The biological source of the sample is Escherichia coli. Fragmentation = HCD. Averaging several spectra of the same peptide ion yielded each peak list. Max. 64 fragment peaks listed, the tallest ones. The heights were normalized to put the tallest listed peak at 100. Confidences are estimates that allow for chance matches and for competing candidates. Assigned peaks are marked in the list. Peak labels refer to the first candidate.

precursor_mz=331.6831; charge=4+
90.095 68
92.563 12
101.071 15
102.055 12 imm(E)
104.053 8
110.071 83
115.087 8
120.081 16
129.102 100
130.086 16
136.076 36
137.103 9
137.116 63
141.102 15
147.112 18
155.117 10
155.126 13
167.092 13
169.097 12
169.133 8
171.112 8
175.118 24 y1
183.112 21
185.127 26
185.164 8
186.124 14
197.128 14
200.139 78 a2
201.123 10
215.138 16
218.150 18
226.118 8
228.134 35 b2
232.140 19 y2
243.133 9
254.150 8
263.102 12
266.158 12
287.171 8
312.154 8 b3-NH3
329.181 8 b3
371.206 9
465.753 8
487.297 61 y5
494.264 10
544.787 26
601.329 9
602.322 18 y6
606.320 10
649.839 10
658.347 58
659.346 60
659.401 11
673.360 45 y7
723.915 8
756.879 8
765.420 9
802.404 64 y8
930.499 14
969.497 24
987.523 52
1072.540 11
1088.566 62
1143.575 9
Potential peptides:
  NLTGK(+8.01)EADAALGR, 99%
Calculated monoisotopic mass: 1322.7034 Da
Protein: Serine hydroxymethyltransferase (glyA, P0A825)
Position in protein: 327-339
Order taken from the database: N1-L2, G4-K5, A9-L11